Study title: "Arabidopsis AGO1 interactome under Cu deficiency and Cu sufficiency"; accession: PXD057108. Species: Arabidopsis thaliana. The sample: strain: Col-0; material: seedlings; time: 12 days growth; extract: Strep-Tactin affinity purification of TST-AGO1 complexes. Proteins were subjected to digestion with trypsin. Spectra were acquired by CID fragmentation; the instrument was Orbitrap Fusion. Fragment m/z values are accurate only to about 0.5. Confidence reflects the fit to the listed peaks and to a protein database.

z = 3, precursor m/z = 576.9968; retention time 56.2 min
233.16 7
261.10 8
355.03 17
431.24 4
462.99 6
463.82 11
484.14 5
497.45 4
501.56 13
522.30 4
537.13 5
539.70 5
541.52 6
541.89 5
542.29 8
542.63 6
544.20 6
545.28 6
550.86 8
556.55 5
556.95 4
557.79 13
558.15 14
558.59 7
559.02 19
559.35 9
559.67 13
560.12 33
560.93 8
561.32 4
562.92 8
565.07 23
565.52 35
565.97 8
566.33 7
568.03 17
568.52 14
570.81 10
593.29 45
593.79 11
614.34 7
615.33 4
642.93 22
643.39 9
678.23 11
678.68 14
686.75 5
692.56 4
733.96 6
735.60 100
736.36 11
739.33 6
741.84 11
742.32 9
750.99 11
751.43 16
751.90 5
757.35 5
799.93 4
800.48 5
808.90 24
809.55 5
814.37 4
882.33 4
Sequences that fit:
  IDSLKEVNTDLIGAIK	90%
Modified residues: none
Elemental formula: C76H133N19O26
Theoretical neutral mass: 1727.9669 Da
Mass error: +1.0 ppm
Explained intensity: 24%
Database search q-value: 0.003
Neutral mass: 1727.969 Da
Residues the ladder does not order: S3-E6, V7-D10, L11-A14, I15-K16
Assignments:
463.82	y9-H2O++
522.30	y10++
558.15	b10++
614.34	y6
735.60	b14++
751.43	y14++
808.90	y15++